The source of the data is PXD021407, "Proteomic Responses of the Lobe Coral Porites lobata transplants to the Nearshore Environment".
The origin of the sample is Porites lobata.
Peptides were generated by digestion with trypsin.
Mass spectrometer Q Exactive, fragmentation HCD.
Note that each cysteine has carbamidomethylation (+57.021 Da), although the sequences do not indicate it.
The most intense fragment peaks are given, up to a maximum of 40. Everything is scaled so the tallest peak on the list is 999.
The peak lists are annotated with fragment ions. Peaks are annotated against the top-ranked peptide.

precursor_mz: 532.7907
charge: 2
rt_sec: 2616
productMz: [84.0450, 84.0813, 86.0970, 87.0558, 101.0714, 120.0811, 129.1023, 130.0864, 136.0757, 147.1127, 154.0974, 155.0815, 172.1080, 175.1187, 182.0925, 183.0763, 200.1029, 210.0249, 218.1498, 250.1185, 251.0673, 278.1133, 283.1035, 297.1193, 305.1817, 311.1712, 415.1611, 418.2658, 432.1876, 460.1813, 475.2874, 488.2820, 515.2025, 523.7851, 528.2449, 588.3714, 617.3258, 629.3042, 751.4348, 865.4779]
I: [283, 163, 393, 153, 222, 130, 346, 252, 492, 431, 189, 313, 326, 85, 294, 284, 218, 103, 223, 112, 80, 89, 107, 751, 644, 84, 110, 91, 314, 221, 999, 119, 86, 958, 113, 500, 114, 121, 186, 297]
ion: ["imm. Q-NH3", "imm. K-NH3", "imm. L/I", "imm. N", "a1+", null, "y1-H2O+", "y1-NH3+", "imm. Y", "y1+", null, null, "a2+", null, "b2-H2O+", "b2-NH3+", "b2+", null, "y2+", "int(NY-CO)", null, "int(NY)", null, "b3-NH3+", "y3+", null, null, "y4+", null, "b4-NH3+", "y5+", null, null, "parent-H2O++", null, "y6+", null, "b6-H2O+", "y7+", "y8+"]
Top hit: QANYLGISAK
Estimated probability: 0.99
Modifications: none | Chemical formula: C47H77N13O15 | Theoretical neutral mass: 1063.5662 Da | Error: +0.6 ppm | Explained intensity: 82% | Backbone bonds with an ion: 8 of 9 | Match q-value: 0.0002 | Source protein: Adenosylhomocysteinase (PLOB_00021121, A0ABN8RHM6) | Protein's organism: Porites lobata | Measured neutral mass: 1063.567 Da | Order taken from the database: Q1-A2